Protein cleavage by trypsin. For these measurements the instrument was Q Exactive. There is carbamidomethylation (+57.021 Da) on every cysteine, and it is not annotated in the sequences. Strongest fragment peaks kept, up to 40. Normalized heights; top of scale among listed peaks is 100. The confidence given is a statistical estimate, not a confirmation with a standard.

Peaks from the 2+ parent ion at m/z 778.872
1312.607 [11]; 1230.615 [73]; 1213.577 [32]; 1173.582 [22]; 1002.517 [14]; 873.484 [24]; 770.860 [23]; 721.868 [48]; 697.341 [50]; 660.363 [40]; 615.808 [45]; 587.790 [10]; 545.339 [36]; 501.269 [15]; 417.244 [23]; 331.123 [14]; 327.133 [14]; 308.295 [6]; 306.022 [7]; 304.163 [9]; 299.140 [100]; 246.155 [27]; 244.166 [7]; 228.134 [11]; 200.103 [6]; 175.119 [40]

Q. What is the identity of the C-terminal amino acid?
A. Arginine, symbol R.

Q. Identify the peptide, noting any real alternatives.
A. YYGGNENVDKIER, confident, 99%

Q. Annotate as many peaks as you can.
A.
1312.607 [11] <?>; 1230.615 [73] <y11>; 1213.577 [32] <y11-17>; 1173.582 [22] <y10>; 1002.517 [14] <y8>; 873.484 [24] <y7>; 770.860 [23] <?>; 721.868 [48] <?>; 697.341 [50] <y12^2+>; 660.363 [40] <y5>; 615.808 [45] <y11^2+>; 587.790 [10] <?>; 545.339 [36] <y4>; 501.269 [15] <?>; 417.244 [23] <y3>; 331.123 [14] <?>; 327.133 [14] <b2>; 308.295 [6] <?>; 306.022 [7] <?>; 304.163 [9] <y2>; 299.140 [100] <a2>; 246.155 [27] <?>; 244.166 [7] <?>; 228.134 [11] <?>; 200.103 [6] <?>; 175.119 [40] <y1>

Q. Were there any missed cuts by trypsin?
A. 1, C-terminal to K10.